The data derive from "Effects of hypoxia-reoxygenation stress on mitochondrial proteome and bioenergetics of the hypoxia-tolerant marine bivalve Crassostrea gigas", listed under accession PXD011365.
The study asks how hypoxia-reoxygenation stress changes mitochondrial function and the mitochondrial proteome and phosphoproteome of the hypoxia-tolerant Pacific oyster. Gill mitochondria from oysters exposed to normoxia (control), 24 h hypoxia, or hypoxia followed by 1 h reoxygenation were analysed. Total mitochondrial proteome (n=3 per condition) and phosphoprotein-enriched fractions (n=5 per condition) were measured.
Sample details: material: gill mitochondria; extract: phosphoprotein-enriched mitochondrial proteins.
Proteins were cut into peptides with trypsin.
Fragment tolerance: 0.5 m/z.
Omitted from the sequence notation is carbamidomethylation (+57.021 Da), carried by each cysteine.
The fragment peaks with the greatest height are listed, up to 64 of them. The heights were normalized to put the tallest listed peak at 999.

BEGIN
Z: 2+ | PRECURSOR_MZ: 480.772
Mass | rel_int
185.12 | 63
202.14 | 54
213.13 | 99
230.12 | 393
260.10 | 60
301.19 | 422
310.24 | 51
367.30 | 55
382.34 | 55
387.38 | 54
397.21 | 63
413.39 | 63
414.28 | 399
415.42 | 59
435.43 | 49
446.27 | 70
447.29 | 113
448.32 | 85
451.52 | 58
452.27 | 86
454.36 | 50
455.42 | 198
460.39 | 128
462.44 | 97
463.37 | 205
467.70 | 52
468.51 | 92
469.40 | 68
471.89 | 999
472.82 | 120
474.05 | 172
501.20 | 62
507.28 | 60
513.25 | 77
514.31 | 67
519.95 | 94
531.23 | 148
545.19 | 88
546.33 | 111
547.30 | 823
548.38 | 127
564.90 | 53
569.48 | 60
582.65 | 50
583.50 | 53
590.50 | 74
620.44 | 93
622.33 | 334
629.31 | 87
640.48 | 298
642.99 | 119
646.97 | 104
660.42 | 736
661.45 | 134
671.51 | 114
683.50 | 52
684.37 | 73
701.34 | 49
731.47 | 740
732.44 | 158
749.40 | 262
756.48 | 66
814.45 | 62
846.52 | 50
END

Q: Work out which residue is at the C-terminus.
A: Lysine, i.e. K.

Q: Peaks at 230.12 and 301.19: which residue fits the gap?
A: Between the peaks lies a gap of 71.07, matching alanine (A), for which the residue mass is 71.04.

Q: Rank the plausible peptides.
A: NDALSSIIK
Match probability: 99%

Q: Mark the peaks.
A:
  202.14 a2+
  213.13 b2-NH3+
  230.12 b2+
  260.10 y2+
  301.19 b3+
  397.21 b4-NH3+
  414.28 b4+
  415.42 b4+ isotope
  460.39 y4+
  471.89 precursor-H2O++
  501.20 b5+
  547.30 y5+
  548.38 y5+ isotope
  660.42 y6+
  661.45 y6+ isotope
  684.37 b7-NH3+
  701.34 b7+
  731.47 y7+
  732.44 y7+ isotope
  814.45 b8+
  846.52 y8+

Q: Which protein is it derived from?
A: ubiquitinyl hydrolase 1 (A0A8W8IU25), residues 305 to 313; number of other genes with the same peptide: 1.

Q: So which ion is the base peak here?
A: Assignment for m/z 471.89: precursor-H2O++, i.e. the whole peptide after loss of water.

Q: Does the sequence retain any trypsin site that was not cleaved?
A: None present.

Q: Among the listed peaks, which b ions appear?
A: b2, b3, b4, b5, b7 and b8.